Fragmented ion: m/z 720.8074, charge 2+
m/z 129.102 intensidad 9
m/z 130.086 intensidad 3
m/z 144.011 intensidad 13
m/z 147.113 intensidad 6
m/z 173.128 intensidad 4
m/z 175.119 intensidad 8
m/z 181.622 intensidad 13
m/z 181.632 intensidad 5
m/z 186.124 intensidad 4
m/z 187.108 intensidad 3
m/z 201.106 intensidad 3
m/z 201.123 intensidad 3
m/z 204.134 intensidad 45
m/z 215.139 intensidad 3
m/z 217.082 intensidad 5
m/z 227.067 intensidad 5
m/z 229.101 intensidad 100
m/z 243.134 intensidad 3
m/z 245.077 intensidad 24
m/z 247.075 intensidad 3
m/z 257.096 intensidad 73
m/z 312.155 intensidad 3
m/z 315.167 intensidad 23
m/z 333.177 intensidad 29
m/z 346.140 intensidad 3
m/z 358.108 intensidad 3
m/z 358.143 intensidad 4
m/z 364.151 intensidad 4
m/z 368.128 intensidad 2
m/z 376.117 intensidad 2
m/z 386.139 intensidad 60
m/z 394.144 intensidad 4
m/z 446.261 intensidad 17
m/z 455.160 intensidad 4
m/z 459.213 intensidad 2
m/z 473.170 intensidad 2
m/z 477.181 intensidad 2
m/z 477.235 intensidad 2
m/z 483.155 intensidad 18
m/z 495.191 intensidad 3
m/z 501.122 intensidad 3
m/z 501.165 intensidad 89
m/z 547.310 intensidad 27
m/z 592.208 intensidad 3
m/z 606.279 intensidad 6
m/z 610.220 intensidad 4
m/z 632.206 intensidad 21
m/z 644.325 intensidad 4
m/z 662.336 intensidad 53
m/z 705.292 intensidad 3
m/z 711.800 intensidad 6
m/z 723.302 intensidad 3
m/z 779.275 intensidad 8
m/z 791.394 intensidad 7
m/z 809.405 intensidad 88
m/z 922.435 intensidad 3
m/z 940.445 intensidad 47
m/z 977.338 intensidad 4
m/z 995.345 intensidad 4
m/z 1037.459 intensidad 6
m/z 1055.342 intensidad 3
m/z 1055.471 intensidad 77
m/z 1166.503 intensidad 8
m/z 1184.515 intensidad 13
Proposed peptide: C[Pyro-carbamidomethyl]LEDMFDTLEGK
Posterior probability: 75%
Neutral mass: 1439.600 Da
Assigned peaks:
m/z 129.102 intensidad 9 y1-H2O
m/z 130.086 intensidad 3 y1-NH3
m/z 144.011 intensidad 13 ?
m/z 147.113 intensidad 6 y1
m/z 173.128 intensidad 4 ?
m/z 175.119 intensidad 8 ?
m/z 181.622 intensidad 13 ?
m/z 181.632 intensidad 5 ?
m/z 186.124 intensidad 4 y2-H2O
m/z 187.108 intensidad 3 y2-NH3
m/z 201.106 intensidad 3 ?
m/z 201.123 intensidad 3 ?
m/z 204.134 intensidad 45 y2
m/z 215.139 intensidad 3 internal TL
m/z 217.082 intensidad 5 internal DT
m/z 227.067 intensidad 5 internal ED-H2O
m/z 229.101 intensidad 100 a2
m/z 243.134 intensidad 3 internal LE
m/z 245.077 intensidad 24 internal ED
m/z 247.075 intensidad 3 internal DM
m/z 257.096 intensidad 73 b2
m/z 312.155 intensidad 3 ?
m/z 315.167 intensidad 23 y3-H2O
m/z 333.177 intensidad 29 y3
m/z 346.140 intensidad 3 internal FDT-H2O
m/z 358.108 intensidad 3 internal EDM-H2O
m/z 358.143 intensidad 4 a3
m/z 364.151 intensidad 4 internal FDT
m/z 368.128 intensidad 2 b3-H2O
m/z 376.117 intensidad 2 internal EDM
m/z 386.139 intensidad 60 b3
m/z 394.144 intensidad 4 internal DMF
m/z 446.261 intensidad 17 y4
m/z 455.160 intensidad 4 ?
m/z 459.213 intensidad 2 ?
m/z 473.170 intensidad 2 a4
m/z 477.181 intensidad 2 ?
m/z 477.235 intensidad 2 internal FDTL
m/z 483.155 intensidad 18 b4-H2O
m/z 495.191 intensidad 3 internal MFDT
m/z 501.122 intensidad 3 ?
m/z 501.165 intensidad 89 b4
m/z 547.310 intensidad 27 y5
m/z 592.208 intensidad 3 ?
m/z 606.279 intensidad 6 ?
m/z 610.220 intensidad 4 ?
m/z 632.206 intensidad 21 b5
m/z 644.325 intensidad 4 y6-H2O
m/z 662.336 intensidad 53 y6
m/z 705.292 intensidad 3 ?
m/z 711.800 intensidad 6 p-H2O(2+)
m/z 723.302 intensidad 3 ?
m/z 779.275 intensidad 8 b6
m/z 791.394 intensidad 7 y7-H2O
m/z 809.405 intensidad 88 y7
m/z 922.435 intensidad 3 y8-H2O
m/z 940.445 intensidad 47 y8
m/z 977.338 intensidad 4 b8-H2O
m/z 995.345 intensidad 4 b8
m/z 1037.459 intensidad 6 y9-H2O
m/z 1055.342 intensidad 3 ?
m/z 1055.471 intensidad 77 y9
m/z 1166.503 intensidad 8 y10-H2O
m/z 1184.515 intensidad 13 y10

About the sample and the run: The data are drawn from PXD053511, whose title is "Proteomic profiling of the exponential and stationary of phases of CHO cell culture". The biological material was derived from Cricetulus griseus. Sample conditions: strain: CHO-K1GS (non-antibody producing); material: cell pellet; medium: CD FortiCHO with 4 mM L-glutamine; treatment: cycloheximide before harvest; dose: 100 µg/ml for 5 min; time: 96 h (exponential phase). enzyme=trypsin. The measurements used Orbitrap Eclipse as the mass spectrometer and HCD for fragmentation.